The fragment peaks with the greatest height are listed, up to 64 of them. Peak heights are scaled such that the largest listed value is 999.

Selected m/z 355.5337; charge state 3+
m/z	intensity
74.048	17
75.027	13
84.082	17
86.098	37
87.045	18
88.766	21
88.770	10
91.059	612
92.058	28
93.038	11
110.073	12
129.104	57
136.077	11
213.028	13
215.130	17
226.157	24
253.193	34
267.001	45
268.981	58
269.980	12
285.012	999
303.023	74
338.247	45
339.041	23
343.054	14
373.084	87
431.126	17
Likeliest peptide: VEDHINPKL
Confidence in the match: uncertain
Neutral mass: 1063.579 Da
What each peak is:
74.048	17	n/a
75.027	13	n/a
84.082	17	imm. K-NH3
86.098	37	imm. L/I
87.045	18	n/a
88.766	21	n/a
88.770	10	n/a
91.059	612	n/a
92.058	28	n/a
93.038	11	n/a
110.073	12	imm. H
129.104	57	n/a
136.077	11	n/a
213.028	13	n/a
215.130	17	n/a
226.157	24	n/a
253.193	34	n/a
267.001	45	n/a
268.981	58	n/a
269.980	12	n/a
285.012	999	n/a
303.023	74	n/a
338.247	45	n/a
339.041	23	n/a
343.054	14	n/a
373.084	87	n/a
431.126	17	n/a

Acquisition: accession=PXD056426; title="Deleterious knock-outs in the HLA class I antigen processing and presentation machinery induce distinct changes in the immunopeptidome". The sample originates from Homo sapiens. The sample: strain: HAP1; material: cultured cells; extract: HLA class I immunopeptides (W6/32 immunoprecipitation). There was no protease digestion in this experiment. Fragmentation: HCD; instrument: Q Exactive HF.